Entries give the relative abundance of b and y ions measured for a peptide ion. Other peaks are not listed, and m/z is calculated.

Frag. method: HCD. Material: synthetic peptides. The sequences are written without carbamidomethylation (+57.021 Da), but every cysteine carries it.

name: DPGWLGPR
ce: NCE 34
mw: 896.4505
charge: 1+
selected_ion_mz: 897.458
MZ: [175.119, 270.108, 272.172, 329.193, 456.188, 569.272, 685.378, 782.431]
ab: [2, 1, 1, 1, 1, 2, 1, 100]
ann: ["y1", "b3", "y2", "y3", "b4", "b5", "y6", "y7"]

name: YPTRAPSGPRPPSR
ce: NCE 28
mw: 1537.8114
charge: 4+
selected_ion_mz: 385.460
MZ: [175.119, 393.223, 426.906, 427.236, 456.257, 459.257, 475.762, 511.281]
ab: [2, 2, 18, 13, 3, 100, 2, 2]
ann: ["y1", "y11+++", "y12+++", "y8++", "y4", "y13+++", "y9++", "y10++"]

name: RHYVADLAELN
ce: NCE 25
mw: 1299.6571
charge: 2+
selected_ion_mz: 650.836
MZ: [133.061, 246.145, 294.167, 314.172, 371.685, 375.187, 428.227, 446.225, 457.231, 463.746, 528.267, 556.299, 559.309, 584.809, 627.336, 742.363, 855.447, 926.484, 1055.527, 1168.611]
ab: [22, 30, 3, 5, 6, 4, 18, 3, 2, 29, 100, 6, 1, 18, 4, 8, 8, 13, 38, 7]
ann: ["y1", "y2", "b2", "b5++", "b6++", "y3", "b7++", "y4", "b3", "b8++", "b9++", "b4", "y5", "b10++", "b5", "b6", "b7", "b8", "b9", "b10"]

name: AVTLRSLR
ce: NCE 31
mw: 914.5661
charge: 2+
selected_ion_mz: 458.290
MZ: [171.113, 175.119, 272.160, 288.203, 322.714, 373.238, 375.235, 422.772, 541.346, 628.378, 741.462, 745.468]
ab: [60, 100, 24, 9, 11, 27, 36, 11, 13, 33, 42, 29]
ann: ["b2", "y1", "b3", "y2", "y5++", "y6++", "y3", "y7++", "b5", "b6", "b7", "y6"]

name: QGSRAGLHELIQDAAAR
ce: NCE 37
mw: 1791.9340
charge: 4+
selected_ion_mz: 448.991
MZ: [175.119, 194.619, 246.156, 317.193, 372.704, 388.230, 404.215, 468.736, 469.244, 493.767, 503.257, 525.278, 557.279, 581.820, 631.316, 670.363, 744.400, 807.422, 857.484, 936.465]
ab: [49, 1, 32, 65, 4, 73, 60, 100, 36, 5, 61, 34, 1, 4, 30, 34, 8, 6, 1, 4]
ann: ["y1", "y4++", "y2", "y3", "y7++", "y4", "b8++", "b9++", "b13+++", "y9++", "y5", "b10++", "b6", "b11++", "y6", "b7", "y7", "b8", "y8", "b9"]

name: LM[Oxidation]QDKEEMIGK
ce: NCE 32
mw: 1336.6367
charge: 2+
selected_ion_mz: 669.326
MZ: [147.113, 204.134, 261.127, 317.218, 389.185, 445.700, 448.259, 504.212, 511.220, 539.266, 577.301, 612.784, 706.344, 834.439, 890.392, 949.466, 1021.433, 1077.525, 1134.517, 1191.538]
ab: [22, 100, 24, 22, 7, 4, 13, 7, 4, 13, 7, 44, 13, 13, 16, 20, 24, 33, 16, 4]
ann: ["y1", "y2", "b2", "y3", "b3", "b7++", "y4", "b4", "b8++", "y9++", "y5", "y10++", "y6", "y7", "b7", "y8", "b8", "y9", "b9", "b10"]

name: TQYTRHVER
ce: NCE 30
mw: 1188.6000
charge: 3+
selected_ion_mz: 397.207
MZ: [175.119, 202.119, 230.114, 270.648, 304.162, 348.699, 399.222, 403.230, 480.754, 540.289, 544.783, 787.385]
ab: [11, 1, 9, 2, 4, 3, 15, 4, 100, 6, 32, 2]
ann: ["y1", "y3++", "b2", "y4++", "y2", "y5++", "y6++", "y3", "y7++", "y4", "y8++", "b6"]

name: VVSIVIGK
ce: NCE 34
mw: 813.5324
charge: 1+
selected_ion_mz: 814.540
MZ: [147.113, 199.144, 204.134, 286.176, 317.218, 399.260, 416.287, 498.329, 529.371, 611.413, 616.403, 668.434]
ab: [5, 11, 16, 19, 58, 89, 49, 100, 14, 25, 30, 6]
ann: ["y1", "b2", "y2", "b3", "y3", "b4", "y4", "b5", "y5", "b6", "y6", "b7"]

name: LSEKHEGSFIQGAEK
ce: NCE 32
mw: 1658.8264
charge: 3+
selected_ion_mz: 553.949
MZ: [147.113, 201.123, 266.640, 276.155, 323.182, 347.193, 362.685, 391.196, 404.214, 434.712, 508.246, 532.273, 564.788, 601.794, 628.817, 645.357, 657.328, 665.841, 692.846, 724.362, 730.362, 773.878, 781.384, 792.425, 868.416, 879.457, 936.479, 1015.484, 1065.521, 1128.568, 1202.580]
ab: [19, 13, 2, 10, 6, 6, 4, 8, 47, 7, 15, 41, 3, 40, 2, 38, 6, 22, 2, 5, 18, 100, 2, 15, 7, 10, 32, 18, 20, 3, 18]
ann: ["y1", "b2", "y5++", "y2", "y6++", "y3", "b6++", "b7++", "y4", "b8++", "b9++", "y5", "b10++", "y11++", "b11++", "y6", "b12++", "y12++", "b13++", "b6", "y13++", "y14++", "b7", "y7", "b8", "y8", "y9", "b9", "y10", "b10", "y11"]

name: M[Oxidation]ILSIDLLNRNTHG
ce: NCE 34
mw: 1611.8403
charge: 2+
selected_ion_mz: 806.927
MZ: [213.098, 261.127, 314.146, 374.211, 428.189, 461.243, 462.754, 520.268, 576.810, 584.290, 620.326, 676.868, 689.354, 698.333, 733.410, 811.417, 924.501, 1039.528, 1152.612, 1239.644, 1299.709, 1352.728, 1400.757, 1465.812]
ab: [37, 87, 9, 76, 6, 12, 8, 6, 7, 11, 16, 25, 6, 27, 3, 30, 65, 78, 39, 100, 3, 61, 7, 3]
ann: ["y2", "b2", "y3", "b3", "y4", "b4", "y8++", "y9++", "y10++", "y5", "y11++", "y12++", "b6", "y6", "y13++", "y7", "y8", "y9", "y10", "y11", "b11", "y12", "b12", "y13"]

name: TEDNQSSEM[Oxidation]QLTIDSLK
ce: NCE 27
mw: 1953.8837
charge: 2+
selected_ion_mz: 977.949
MZ: [147.113, 231.098, 260.197, 346.124, 347.229, 460.167, 462.256, 575.340, 588.226, 675.258, 676.388, 748.369, 762.290, 789.472, 805.391, 862.904, 891.333, 917.530, 1038.368, 1064.566, 1166.427, 1193.608, 1279.511, 1280.640, 1367.672, 1380.558, 1493.642, 1495.731, 1608.669, 1609.774, 1724.801, 1808.786]
ab: [15, 24, 10, 16, 32, 22, 83, 44, 41, 16, 82, 7, 3, 29, 11, 9, 5, 26, 5, 35, 9, 31, 13, 65, 100, 7, 2, 12, 3, 4, 6, 2]
ann: ["y1", "b2", "y2", "b3", "y3", "b4", "y4", "y5", "b5", "b6", "y6", "y13++", "b7", "y7", "y14++", "y15++", "b8", "y8", "b9", "y9", "b10", "y10", "b11", "y11", "y12", "b12", "b13", "y13", "b14", "y14", "y15", "b16"]

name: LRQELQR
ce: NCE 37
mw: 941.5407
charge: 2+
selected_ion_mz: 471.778
MZ: [175.119, 270.192, 303.178, 416.262, 527.294, 545.304, 640.378, 673.363, 768.436]
ab: [100, 26, 16, 31, 66, 27, 36, 80, 33]
ann: ["y1", "b2", "y2", "y3", "b4", "y4", "b5", "y5", "b6"]

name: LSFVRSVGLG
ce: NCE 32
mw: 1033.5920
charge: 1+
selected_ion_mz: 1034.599
MZ: [348.192, 447.260, 588.346, 603.361, 687.415, 690.393, 789.462, 834.483, 846.483, 959.567]
ab: [31, 15, 13, 100, 13, 32, 15, 14, 19, 40]
ann: ["b3", "b4", "y6", "b5", "y7", "b6", "b7", "y8", "b8", "b9"]